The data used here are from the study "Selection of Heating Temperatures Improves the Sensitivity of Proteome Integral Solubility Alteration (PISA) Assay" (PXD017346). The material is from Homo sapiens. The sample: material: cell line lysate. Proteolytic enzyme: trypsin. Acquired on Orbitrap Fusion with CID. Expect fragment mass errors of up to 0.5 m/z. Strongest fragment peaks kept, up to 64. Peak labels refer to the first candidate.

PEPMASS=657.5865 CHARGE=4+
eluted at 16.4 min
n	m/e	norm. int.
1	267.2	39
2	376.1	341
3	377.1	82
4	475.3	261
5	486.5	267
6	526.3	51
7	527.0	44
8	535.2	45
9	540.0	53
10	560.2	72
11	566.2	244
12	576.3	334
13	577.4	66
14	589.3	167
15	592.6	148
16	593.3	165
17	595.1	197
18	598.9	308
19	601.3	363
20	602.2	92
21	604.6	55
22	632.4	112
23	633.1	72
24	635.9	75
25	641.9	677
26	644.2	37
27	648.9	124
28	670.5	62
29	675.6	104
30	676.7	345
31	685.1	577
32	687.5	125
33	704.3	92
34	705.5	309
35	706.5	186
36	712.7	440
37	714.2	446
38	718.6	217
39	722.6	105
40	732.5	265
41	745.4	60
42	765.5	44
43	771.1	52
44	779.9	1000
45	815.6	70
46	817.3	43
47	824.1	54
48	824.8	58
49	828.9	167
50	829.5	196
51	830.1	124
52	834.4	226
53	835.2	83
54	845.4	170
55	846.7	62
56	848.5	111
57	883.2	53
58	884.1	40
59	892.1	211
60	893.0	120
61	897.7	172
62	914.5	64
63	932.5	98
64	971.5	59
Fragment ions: 376.1 -> y1, 377.1 -> y1 isotope, 475.3 -> y2, 486.5 -> y6 2+ or b2, 566.2 -> y12 3+, 576.3 -> y3, 577.4 -> y3 isotope, 595.1 -> y13 3+, 598.9 -> b13 3+, 601.3 -> b3, 602.2 -> b3 isotope, 641.9 -> b14 3+, 676.7 -> y15 3+, 704.3 -> a4, 705.5 -> y4, 706.5 -> y4 isotope, 714.2 -> b10 2+, 718.6 -> b16 3+, 722.6 -> y10 2+, 732.5 -> b4, 828.9 -> b12 2+, 834.4 -> y5, 835.2 -> y5 isotope, 845.4 -> b5, 848.5 -> y12 2+, 892.1 -> y13 2+, 897.7 -> b13 2+, 914.5 -> b6-H2O, 932.5 -> b6, 971.5 -> y6
Peptide candidates:
#1 [TMT6plex]-QQDMISHDELMVHEETVK[TMT6plex] (very high)
Mods: a TMT 6/10/11-plex tag on the N-terminus and a TMT 6/10/11-plex tag on K18; Elemental formula: C106[13C]8H185N27[15N]2O37S2; Calculated mass: 2626.3137 Da; Mass error: +1.2 ppm; Explained intensity: 59%; Cleavages seen: 12 of 17; Order taken from the database: Q1-D3, H7-D8, E9-L10, M11-V12